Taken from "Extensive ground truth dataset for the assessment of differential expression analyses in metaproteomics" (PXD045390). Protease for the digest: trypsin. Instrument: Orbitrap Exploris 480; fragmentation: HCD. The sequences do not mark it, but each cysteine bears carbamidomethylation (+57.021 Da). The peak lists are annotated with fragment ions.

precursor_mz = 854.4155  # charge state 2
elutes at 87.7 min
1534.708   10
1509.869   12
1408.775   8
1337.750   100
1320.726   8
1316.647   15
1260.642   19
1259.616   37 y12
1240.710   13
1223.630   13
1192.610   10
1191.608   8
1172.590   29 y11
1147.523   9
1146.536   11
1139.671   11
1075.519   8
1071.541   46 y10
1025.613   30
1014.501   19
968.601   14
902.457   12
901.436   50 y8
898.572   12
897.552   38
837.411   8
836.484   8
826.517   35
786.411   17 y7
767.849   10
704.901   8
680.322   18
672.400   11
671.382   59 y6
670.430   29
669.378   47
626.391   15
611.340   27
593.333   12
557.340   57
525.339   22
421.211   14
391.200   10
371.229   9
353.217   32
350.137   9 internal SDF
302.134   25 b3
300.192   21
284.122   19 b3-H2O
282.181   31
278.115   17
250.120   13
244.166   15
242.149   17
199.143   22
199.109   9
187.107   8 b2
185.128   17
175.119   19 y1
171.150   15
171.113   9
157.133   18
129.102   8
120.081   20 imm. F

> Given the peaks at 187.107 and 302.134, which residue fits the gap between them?
Measured gap 115.027 versus residue mass 115.027: a match to aspartate (D).

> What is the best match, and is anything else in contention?
1. VSDFSTGIDDPSQLAR [99%]
Probably mixed in: VVTAPTNGAAGVIPATIR [z=2] - 199.143: b2, 300.192: b3, 371.229: b4, 557.340: y5, 826.517: y8, 897.552: y9, 1025.613: y11, 1337.750: y14